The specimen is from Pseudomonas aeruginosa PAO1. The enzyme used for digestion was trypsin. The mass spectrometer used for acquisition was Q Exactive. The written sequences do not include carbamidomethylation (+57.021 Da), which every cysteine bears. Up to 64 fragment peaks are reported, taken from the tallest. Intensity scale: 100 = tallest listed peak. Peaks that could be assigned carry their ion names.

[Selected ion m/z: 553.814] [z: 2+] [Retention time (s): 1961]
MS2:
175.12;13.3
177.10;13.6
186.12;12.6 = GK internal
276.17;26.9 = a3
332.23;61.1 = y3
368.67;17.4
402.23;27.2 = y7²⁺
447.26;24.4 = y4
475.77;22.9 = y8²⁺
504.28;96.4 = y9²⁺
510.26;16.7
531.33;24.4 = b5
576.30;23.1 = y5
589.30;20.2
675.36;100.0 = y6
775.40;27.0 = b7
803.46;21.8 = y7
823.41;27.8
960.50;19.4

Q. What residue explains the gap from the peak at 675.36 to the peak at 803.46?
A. The peaks are 128.10 apart, matching lysine (K) with residue mass 128.09.

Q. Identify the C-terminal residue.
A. Lysine, symbol K.

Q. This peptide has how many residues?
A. A total of 10 residues.

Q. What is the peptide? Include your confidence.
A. VGFKVEDGKK, 0.99